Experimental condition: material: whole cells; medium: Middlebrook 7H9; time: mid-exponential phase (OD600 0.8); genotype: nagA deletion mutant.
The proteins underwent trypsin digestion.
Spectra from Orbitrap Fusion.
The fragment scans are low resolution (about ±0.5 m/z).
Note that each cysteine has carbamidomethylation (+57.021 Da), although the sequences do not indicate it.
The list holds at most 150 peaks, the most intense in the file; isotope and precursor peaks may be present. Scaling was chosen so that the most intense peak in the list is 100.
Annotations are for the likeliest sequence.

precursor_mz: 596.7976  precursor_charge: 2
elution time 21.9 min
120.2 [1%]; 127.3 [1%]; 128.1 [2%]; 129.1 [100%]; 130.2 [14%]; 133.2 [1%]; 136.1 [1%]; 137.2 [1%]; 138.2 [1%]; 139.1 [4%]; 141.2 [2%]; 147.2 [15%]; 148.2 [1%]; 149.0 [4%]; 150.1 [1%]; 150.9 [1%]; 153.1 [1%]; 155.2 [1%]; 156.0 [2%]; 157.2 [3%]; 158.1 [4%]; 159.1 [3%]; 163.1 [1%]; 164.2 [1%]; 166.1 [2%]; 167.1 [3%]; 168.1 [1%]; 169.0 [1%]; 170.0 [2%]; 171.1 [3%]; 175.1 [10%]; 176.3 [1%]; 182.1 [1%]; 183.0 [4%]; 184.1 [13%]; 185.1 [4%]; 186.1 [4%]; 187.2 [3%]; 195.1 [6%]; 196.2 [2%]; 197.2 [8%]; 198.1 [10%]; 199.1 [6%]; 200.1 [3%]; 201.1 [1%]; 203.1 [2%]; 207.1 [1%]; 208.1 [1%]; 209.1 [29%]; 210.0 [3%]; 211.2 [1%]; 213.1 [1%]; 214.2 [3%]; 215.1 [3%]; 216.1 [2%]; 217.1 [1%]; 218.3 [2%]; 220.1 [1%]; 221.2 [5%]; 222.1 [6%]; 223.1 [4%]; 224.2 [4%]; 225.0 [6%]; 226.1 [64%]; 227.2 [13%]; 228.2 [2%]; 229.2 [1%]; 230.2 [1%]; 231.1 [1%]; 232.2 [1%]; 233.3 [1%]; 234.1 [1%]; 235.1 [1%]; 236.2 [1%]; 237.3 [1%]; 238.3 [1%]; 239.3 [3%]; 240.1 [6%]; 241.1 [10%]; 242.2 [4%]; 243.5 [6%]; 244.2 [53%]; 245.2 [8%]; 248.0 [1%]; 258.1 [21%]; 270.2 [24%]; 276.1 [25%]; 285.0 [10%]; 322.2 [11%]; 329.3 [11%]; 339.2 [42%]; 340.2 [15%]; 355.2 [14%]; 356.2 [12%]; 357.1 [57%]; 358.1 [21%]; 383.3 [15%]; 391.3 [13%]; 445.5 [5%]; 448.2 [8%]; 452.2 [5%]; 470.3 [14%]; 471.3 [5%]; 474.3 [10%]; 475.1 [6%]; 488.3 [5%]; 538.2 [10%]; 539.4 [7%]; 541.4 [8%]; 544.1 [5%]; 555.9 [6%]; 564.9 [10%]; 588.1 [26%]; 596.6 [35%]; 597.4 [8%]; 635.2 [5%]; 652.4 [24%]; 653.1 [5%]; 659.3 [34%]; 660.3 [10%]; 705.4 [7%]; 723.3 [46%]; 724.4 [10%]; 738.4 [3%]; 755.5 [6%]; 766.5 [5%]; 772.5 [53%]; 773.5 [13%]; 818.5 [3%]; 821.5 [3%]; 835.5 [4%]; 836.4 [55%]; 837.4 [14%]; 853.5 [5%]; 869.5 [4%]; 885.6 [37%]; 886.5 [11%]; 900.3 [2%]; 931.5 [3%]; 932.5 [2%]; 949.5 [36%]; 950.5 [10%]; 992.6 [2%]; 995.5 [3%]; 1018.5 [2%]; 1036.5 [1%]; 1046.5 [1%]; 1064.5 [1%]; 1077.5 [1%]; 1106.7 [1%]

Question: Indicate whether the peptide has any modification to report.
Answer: Yes. What should be reported: oxidation on M7.

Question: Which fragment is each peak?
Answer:
129.1,y1-H2O
226.1,b2-H2O
357.1,b3
836.4,y7
244.2,b2
723.3,y6
339.2,b3-H2O
949.5,y8
588.1,p-H2O++
276.1,y2
652.4,y5
258.1,y2-H2O
147.2,y1
837.4,y7 13C
470.3,b4
391.3,y3
329.3,a3
538.2,y4
950.5,y8 13C
724.4,y6 13C
541.4,b5
705.4,y6-H2O
471.3,b4 13C
635.2,y5-NH3
931.5,y8-H2O

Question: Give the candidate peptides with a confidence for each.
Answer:
1. DKLLANM[+15.9949]DEK (high)

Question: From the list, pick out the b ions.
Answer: b2, b3, b4 and b5.

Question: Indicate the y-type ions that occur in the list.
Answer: y1, y2, y3, y4, y5, y6, y7 and y8.

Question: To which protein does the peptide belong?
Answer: 3-oxoacyl-acyl-carrier protein reductase FabG4 (fabG4, I7G1P3), residues 297 to 306.